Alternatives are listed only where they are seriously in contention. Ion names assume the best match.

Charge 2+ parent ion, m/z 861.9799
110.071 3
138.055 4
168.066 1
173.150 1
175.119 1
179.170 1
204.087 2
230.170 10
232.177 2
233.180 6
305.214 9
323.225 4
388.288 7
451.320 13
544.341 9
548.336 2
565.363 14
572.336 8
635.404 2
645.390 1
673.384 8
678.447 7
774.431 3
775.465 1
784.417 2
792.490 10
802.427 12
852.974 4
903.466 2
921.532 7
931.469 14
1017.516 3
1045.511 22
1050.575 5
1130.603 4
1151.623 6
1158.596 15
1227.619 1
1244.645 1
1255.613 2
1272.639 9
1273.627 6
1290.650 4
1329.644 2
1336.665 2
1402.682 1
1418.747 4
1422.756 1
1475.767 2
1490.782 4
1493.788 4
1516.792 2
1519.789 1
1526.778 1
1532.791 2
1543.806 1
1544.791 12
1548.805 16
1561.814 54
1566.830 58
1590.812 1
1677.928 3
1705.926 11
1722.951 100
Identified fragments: y1+ (451.320), y2+ (565.363), y3+ (678.447), y4+ (792.490), y5+ (921.532), y6+ (1050.575), y7+ (1151.623), b3+ (572.336), b4+ (673.384), b5+ (802.427), b6+ (931.469), b7+ (1045.511), b8+ (1158.596), b9+ (1272.639), y2-NH3+ (548.336), y4-NH3+ (775.465), b5-H2O+ (784.417), b9-NH3+ (1255.613), a3+ (544.341), a4+ (645.390), a5+ (774.431), a7+ (1017.516), a8+ (1130.603), a9+ (1244.645), p-H2O++ (852.974), p+ (1722.951), cleaved tag (305.214)
Putative IDs:
* [TMTpro]-N[Ammonia-loss]GITEENLNK[TMTpro] (0.70)
Neutral mass: 1721.945 Da

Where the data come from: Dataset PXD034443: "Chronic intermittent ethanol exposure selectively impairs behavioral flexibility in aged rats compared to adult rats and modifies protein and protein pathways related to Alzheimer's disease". The sample analysed here came from Rattus norvegicus. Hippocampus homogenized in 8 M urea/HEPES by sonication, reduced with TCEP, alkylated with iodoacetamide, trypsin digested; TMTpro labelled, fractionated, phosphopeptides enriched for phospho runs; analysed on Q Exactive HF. Conditions of this sample: material: hippocampus; time: young adult (8 weeks old at start); tmt mix: ethanol gavage and water gavage rats; fraction: 23. The protein sample was treated with trypsin for digestion. Mass spectrometer: Q Exactive HF.